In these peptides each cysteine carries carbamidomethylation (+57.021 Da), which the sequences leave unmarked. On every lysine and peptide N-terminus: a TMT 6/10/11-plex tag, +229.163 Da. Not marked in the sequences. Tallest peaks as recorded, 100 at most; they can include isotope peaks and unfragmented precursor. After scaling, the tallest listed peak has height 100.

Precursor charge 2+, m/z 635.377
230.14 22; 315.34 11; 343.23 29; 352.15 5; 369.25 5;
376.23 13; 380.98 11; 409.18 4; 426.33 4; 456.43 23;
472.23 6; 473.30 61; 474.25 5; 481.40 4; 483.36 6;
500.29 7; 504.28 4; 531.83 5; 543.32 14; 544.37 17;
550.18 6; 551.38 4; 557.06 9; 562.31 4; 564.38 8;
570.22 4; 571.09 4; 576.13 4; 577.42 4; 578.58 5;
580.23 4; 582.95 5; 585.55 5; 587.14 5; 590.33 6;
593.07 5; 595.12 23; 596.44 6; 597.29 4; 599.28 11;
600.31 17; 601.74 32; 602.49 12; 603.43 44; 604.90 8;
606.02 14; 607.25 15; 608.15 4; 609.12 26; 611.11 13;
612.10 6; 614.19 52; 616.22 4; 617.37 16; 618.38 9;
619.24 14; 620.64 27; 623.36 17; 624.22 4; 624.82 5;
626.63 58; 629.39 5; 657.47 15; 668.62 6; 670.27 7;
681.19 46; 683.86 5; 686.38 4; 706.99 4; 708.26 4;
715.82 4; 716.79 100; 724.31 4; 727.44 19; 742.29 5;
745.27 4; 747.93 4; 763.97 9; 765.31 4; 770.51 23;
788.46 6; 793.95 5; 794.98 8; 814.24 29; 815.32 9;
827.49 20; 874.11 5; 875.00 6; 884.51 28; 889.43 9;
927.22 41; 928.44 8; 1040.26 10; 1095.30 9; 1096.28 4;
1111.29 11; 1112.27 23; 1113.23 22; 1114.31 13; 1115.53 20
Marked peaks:
- a1, 315.34
- b1, 343.23
- y3-NH3, 369.25
- b2, 456.43
- y5, 500.29
- b3, 543.32
- b4, 600.31
- p-H2O++, 626.63
- b5, 657.47
- y7, 670.27
- y8, 727.44
- b6, 770.51
- y9, 814.24
- y9 isotope, 815.32
- b7, 827.49
- b8, 884.51
- y10, 927.22
Peptide candidates:
- LLSGGLGGPNR - confident, 99%
Cleavages seen: 8 of 10 | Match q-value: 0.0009 | Protein match: Actin maturation protease (ACTMAP, Q5BKX5) | Protein's organism: Homo sapiens | Precursor neutral mass: 1268.739 Da

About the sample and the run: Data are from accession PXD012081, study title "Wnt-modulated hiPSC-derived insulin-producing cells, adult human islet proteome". The sample under study is from Homo sapiens. Cells and islets lysed, FASP digestion, TMT 11-plex labelling, offline basic pH reversed-phase fractionation into 12 fractions; nanoLC (Accucore C18, 2.5 h gradient) on Orbitrap Fusion with multi-notch SPS-MS3 quantification. Sample details: run type: fraction series; material: hiPSC-derived pancreatic endocrine cells and adult pancreatic islets (mixed in TMT pool); extract: basic pH reversed-phase peptide fraction. The digesting enzyme was trypsin. The peptide ions were fragmented by CID; the mass spectrometer was Orbitrap Fusion. MS2 resolution: low (0.5 m/z tolerance).